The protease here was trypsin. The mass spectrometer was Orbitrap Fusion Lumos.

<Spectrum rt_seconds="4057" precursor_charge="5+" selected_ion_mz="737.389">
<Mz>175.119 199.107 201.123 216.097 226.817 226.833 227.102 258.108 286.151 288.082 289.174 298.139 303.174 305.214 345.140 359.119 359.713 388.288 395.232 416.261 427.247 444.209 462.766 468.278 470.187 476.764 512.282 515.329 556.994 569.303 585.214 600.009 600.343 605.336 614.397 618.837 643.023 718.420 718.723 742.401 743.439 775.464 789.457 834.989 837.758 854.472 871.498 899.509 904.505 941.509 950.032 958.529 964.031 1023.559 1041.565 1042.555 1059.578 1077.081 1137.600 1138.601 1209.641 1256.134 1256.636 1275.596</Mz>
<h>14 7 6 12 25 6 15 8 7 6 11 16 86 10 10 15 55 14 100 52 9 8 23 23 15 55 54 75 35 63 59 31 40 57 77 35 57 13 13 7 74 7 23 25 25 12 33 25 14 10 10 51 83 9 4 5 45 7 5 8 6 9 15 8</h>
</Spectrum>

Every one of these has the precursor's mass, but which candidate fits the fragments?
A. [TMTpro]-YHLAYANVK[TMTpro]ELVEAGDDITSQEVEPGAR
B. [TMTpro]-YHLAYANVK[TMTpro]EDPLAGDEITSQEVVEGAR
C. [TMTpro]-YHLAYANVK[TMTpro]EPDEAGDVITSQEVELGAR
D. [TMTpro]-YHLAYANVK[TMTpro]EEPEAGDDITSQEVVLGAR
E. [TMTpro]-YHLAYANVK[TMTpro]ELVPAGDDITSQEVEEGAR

D, namely [TMTpro]-YHLAYANVK[TMTpro]EEPEAGDDITSQEVVLGAR. Matches among the b and y ions: 19 for A, 18 for B, 19 for C, 30 for D and 19 for E.

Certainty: 0.99
Peak annotations: y1 175.119; internal EP-CO 199.107; internal SQ 216.097; internal EP 227.102; internal QE 258.108; y3-NH3 286.151; internal GDD 288.082; internal PEA 298.139; y3 303.174; tag ion 305.214; internal SQE 345.140; internal AGDD 359.119; b3++ 359.713; b4++ 395.232; y4 416.261; y8-H2O++ 427.247; internal SQEV 444.209; b1 468.278; internal PEAGD 470.187; b5++ 476.764; b6++ 512.282; y5 515.329; b9+++ 556.994; b7++ 569.303; internal PEAGDD 585.214; b10+++ 600.009; b10+++ isotope 600.343; b2 605.336; y6 614.397; b8++ 618.837; b11+++ 643.023; b3 718.420; y7 743.439; internal NVK[TMTpro]E 775.464; b4 789.457; b9++ 834.989; b17+++ 837.758; y8-NH3 854.472; y8 871.498; b10++ 899.509; y9-NH3 941.509; y9 958.529; b11++ 964.031; b6 1023.559; y10-H2O 1041.565; y10-NH3 1042.555; y10 1059.578; b13++ 1077.081; b7 1137.600; b17++ 1256.134; b17++ isotope 1256.636